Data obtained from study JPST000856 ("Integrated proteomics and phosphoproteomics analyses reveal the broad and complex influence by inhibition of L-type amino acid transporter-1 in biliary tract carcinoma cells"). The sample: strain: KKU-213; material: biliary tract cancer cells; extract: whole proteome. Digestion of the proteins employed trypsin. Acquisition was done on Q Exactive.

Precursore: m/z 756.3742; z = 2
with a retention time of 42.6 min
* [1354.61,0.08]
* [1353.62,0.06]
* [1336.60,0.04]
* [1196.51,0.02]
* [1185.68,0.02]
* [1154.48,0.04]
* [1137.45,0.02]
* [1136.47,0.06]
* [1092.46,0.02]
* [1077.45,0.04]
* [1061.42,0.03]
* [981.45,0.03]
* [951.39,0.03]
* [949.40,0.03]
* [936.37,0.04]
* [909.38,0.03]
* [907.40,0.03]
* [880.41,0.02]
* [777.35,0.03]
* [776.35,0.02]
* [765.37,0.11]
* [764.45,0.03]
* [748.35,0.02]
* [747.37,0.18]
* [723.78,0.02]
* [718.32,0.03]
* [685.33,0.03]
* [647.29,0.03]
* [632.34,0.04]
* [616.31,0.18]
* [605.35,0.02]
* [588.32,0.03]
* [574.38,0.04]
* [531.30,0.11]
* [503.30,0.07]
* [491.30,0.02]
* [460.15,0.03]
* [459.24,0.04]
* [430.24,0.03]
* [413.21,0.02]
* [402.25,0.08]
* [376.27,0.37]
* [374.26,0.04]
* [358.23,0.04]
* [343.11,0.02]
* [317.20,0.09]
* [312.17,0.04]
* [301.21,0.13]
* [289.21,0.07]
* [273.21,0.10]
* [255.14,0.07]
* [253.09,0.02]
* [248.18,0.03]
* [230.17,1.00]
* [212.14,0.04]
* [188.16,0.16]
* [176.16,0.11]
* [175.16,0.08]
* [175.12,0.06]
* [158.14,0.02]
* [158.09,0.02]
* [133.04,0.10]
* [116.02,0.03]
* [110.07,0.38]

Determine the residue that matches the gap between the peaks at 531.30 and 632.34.
Gap 101.04: threonine (T), residue mass 101.05.

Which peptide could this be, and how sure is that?
[+229.1629]-ATETDC[+57.0215]NDK[+229.1629] 99%

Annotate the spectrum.
376.27 (y1), 491.30 (y2), 605.35 (y3), 765.37 (y4), 981.45 (y6), 301.21 (b1), 402.25 (b2), 531.30 (b3), 632.34 (b4), 747.37 (b5), 907.40 (b6), 1136.47 (b8), 588.32 (y3-NH3), 748.35 (y4-NH3), 273.21 (a1), 374.26 (a2), 503.30 (a3), 133.04 (imm C(cam)), 230.17 (intact tag)

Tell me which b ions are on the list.
b1, b2, b3, b4, b5, b6 and b8.

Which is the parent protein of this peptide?
HMG box transcription factor BBX (BBX, Q8WY36), residues 865 to 873.

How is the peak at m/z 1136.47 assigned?
m/z 1136.47 represents b8, namely the first 8 residues (ATETDCND), charge 1+.